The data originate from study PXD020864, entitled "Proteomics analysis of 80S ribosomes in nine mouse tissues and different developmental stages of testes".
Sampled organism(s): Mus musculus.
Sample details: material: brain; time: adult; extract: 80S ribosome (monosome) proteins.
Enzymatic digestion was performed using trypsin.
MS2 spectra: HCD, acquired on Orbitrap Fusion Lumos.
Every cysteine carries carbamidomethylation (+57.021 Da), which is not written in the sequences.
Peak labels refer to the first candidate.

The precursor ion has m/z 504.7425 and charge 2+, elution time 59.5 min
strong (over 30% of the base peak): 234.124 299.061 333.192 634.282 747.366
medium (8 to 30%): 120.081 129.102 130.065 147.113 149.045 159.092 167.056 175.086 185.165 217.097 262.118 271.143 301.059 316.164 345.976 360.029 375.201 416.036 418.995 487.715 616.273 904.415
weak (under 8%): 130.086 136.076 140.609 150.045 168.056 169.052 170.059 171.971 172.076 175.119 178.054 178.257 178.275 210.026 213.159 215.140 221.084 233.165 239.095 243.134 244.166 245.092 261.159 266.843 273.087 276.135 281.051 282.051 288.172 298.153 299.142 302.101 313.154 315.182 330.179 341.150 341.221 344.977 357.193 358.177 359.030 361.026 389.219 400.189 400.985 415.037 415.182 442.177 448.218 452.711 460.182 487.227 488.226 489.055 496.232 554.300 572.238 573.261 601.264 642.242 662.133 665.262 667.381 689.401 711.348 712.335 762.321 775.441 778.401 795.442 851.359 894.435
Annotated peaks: y1 +K (147.113) | y2 +W (333.192) | y3 +D (448.218) | y5 +EG (634.282) | y6 +L (747.366) | y7 +F (894.435) | b2 +NF (262.118) | b3 +L (375.201) | y1-18 (129.102) | y1-17 (130.086) | y2-18 (315.182) | y2-17 (316.164) | y4-18 (487.227) | y5-18 (616.273) | b2-17 (245.092) | b3-18 (357.193) | b3-17 (358.177) | a2 (234.124) | prec-17(2+) (496.232) | int(LE-28) (215.140) | int(FL-28) (233.165) | int(LE) (243.134) | int(FL) (261.159) | int(EGD) (302.101) | int(LEGD) (415.182) | F immonium (120.081) | W immonium (159.092)
Leading candidate: NFLEGDWK - 99%
PTMs: none; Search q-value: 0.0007; Protein: Endophilin-B2 (Sh3glb2, Q8R3V5); Species: Mus musculus; Neutral mass: 1007.470 Da; Order not shown by the fragments: E4-G5